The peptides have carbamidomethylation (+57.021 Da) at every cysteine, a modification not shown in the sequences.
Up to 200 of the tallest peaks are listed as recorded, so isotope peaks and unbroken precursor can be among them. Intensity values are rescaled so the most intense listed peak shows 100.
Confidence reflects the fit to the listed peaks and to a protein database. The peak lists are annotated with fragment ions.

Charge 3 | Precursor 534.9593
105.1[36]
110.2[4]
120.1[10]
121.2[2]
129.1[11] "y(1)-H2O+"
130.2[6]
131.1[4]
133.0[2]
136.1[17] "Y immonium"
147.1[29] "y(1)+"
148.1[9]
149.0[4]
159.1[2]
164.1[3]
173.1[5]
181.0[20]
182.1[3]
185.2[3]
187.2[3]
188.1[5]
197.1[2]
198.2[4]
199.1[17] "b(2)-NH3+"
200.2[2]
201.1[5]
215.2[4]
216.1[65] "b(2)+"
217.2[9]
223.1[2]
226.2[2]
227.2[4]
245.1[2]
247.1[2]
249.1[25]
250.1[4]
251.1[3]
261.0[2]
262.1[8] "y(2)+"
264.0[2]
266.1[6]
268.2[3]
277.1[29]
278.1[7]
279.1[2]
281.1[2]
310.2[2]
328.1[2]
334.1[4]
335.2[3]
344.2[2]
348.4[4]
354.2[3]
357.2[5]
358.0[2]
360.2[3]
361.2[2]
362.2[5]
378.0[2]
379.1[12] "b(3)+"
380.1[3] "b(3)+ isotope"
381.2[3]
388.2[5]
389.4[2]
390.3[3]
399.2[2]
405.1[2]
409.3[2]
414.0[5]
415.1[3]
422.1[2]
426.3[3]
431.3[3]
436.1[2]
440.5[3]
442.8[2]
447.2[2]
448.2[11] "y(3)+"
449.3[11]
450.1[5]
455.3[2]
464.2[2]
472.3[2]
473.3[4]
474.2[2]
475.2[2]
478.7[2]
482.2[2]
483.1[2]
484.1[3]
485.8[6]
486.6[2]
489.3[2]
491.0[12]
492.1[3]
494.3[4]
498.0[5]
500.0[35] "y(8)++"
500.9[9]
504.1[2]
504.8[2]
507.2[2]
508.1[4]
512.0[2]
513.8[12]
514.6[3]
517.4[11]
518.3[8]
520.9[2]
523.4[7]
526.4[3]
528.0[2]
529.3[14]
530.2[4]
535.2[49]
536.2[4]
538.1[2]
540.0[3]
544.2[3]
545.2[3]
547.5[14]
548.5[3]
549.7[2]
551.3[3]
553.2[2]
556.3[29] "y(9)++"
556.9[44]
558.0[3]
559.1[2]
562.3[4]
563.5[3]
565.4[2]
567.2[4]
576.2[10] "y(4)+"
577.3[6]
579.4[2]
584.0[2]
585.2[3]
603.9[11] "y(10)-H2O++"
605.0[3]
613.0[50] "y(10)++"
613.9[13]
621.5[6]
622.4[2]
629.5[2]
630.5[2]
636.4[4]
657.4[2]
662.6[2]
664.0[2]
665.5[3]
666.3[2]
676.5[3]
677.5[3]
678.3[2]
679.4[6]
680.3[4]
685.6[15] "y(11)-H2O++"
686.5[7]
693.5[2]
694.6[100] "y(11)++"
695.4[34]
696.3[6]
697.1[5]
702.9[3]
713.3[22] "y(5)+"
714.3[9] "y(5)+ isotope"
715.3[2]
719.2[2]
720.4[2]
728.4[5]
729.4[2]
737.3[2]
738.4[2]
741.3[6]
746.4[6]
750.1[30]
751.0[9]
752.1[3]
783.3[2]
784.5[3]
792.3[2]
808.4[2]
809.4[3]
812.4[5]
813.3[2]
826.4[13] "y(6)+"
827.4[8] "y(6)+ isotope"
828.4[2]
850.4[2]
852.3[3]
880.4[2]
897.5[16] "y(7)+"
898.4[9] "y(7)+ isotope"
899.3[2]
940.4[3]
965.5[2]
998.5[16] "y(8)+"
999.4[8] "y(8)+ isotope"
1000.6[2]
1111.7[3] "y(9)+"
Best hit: SQYLLTAIHKWDK
Conf.: confident
Other possibilities: n/a
Molecular formula: C75H115N19O20
Bonds covered: 11 of 12
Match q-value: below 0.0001
Taxon: Mus musculus
Measured neutral mass: 1601.856 Da
Order not shown by the fragments: S1-Q2

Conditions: The sample under study is from Mus musculus. The study asks how the piRNA-guided protein MIWI2 directs de novo DNA methylation of young transposable elements in male foetal germ cells. Anti-HA affinity purifications from foetal testes of mice carrying HA-tagged SPOCD1 were compared with the same purification from wild-type testes to find SPOCD1-associated proteins, with lysates treated with benzonase. The sample: material: foetal testis; time: embryonic day 16.5; genotype: Spocd1 HA-tagged (Spocd1HA/+); treatment: benzonase; extract: anti-HA immunoprecipitation. The digestion used trypsin. Acquired on Orbitrap Fusion Lumos with HCD. Expect fragment mass errors of up to 0.5 m/z.